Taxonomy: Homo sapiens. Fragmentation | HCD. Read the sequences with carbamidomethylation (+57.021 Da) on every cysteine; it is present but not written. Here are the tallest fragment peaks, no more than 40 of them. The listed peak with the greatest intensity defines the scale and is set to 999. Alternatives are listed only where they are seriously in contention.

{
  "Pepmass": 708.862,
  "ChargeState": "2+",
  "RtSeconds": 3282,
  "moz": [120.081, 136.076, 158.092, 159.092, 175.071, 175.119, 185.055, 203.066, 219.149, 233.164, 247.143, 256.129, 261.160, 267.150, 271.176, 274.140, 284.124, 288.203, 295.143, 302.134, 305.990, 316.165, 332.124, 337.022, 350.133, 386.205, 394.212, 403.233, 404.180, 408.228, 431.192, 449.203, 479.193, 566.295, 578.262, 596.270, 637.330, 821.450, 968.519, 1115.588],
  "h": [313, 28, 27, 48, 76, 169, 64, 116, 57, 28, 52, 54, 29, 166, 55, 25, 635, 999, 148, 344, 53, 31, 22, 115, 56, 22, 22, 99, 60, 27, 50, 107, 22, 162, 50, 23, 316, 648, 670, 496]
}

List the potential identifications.
DSVFFLAAYDLR (0.99)

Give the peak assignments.
175.119 y(1) +R
288.203 y(2) +L
403.233 y(3) +D
566.295 y(4) +Y
637.330 y(5) +A
821.450 y(7) +LA
968.519 y(8) +F
1115.588 y(9) +F
203.066 b(2) +DS
302.134 b(3) +V
449.203 b(4) +F
596.270 b(5) +F
158.092 y(1)-17
271.176 y(2)-17
386.205 y(3)-17
185.055 b(2)-18
284.124 b(3)-18
431.192 b(4)-18
578.262 b(5)-18
175.071 a(2)
274.140 a(3)
219.149 internal VF-28
233.164 internal FL-28
247.143 internal VF
261.160 internal FL
267.150 internal FF-28
295.143 internal FF
350.133 internal AYD
394.212 internal VFF
408.228 internal FFL
120.081 imm. F
136.076 imm. Y

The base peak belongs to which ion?
Ion: y(2). m/z: 288.203. Corresponds to the last 2 residues (LR), charge 1+.

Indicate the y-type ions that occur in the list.
y1, y2, y3, y4, y5, y7, y8 and y9.

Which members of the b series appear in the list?
b2, b3, b4 and b5.

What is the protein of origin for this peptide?
Tubulin-specific chaperone C (TBCC, Q15814), residues 100 to 111.